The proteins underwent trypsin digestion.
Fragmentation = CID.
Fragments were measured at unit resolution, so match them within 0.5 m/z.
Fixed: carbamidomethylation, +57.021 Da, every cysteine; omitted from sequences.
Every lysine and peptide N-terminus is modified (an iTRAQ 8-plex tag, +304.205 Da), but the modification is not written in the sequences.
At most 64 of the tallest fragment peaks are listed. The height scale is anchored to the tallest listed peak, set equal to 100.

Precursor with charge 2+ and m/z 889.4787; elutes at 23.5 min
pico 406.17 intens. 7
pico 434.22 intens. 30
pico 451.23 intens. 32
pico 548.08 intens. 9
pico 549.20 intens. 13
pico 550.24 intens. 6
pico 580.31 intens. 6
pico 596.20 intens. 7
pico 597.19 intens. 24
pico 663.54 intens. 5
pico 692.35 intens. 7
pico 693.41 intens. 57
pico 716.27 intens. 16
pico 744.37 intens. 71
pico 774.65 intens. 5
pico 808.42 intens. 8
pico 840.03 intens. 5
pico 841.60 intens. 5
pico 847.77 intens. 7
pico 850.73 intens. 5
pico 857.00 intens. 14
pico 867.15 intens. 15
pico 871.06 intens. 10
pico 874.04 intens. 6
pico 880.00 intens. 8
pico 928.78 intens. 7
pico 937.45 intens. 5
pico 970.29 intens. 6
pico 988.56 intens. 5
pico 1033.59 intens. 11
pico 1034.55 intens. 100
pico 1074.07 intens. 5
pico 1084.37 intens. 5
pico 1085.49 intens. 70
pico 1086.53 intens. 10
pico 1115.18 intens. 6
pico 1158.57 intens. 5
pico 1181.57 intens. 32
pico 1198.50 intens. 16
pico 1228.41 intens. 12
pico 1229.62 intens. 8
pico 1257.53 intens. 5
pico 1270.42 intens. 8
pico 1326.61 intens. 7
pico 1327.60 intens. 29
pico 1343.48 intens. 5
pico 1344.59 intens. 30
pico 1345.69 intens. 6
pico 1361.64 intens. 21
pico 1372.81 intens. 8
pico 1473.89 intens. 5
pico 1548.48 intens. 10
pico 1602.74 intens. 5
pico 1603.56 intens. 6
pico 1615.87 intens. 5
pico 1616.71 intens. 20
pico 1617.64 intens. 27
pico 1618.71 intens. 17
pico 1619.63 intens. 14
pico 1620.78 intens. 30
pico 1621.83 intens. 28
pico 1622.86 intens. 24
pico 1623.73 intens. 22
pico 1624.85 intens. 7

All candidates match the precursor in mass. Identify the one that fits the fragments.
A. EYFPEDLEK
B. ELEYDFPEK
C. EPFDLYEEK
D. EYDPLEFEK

EYFPEDLEK, choice A.

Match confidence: 99%
Peak assignments:
406.17  a1
434.22  b1
451.23  y1
580.31  y2
597.19  b2
693.41  y3
716.27  a3
744.37  b3
808.42  y4
841.60  b4
937.45  y5
1034.55  y6
1085.49  b6
1086.53  b6+i
1181.57  y7
1198.50  b7
1326.61  y8-H2O
1327.60  b8
1344.59  y8
1345.69  y8+i